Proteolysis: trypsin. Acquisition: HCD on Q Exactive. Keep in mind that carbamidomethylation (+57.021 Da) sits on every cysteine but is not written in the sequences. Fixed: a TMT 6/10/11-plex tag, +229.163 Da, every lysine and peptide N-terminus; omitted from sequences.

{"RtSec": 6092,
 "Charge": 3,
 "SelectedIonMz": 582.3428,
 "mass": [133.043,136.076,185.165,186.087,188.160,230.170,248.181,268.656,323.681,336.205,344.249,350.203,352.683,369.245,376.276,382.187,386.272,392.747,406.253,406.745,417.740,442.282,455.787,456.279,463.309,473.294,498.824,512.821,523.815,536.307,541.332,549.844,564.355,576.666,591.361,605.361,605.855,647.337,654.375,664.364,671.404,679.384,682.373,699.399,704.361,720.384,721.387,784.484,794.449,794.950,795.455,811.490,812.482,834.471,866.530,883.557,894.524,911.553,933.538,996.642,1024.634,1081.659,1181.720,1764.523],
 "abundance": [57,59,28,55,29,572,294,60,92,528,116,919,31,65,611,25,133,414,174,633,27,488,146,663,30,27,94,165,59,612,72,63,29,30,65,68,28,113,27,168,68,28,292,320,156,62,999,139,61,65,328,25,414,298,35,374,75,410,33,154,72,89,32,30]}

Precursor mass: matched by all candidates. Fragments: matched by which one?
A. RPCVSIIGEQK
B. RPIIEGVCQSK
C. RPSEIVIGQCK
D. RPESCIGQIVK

Choice C (RPSEIVIGQCK). Tally of matched b and y ions: 2 for A, 4 for B, 21 for C and 5 for D.

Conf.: 99%
Peak annotations:
y4: 721.39
b4^2+: 350.20
b6^2+: 456.28
b5^2+: 406.75
y2: 536.31
y1: 376.28
tag ion: 230.17
b5: 812.48
b6: 911.55
a6: 883.56
b5-NH3: 795.46
b4: 699.40
y5: 834.47
b4-NH3: 682.37
y3: 664.36
b7^2+: 512.82
y4-NH3: 704.36
a7: 996.64
a5: 784.48
b1: 386.27
y3-NH3: 647.34
b8: 1081.66
b6-NH3: 894.52
b7: 1024.63
b8^2+: 541.33
a4: 671.40
b9^2+: 605.36
y2^2+: 268.66
y7^2+: 523.82
imm(C(cam)): 133.04
int(GQ): 186.09
y6: 933.54
y4-NH3^2+: 352.68
precursor-NH3^3+: 576.67
y5^2+: 417.74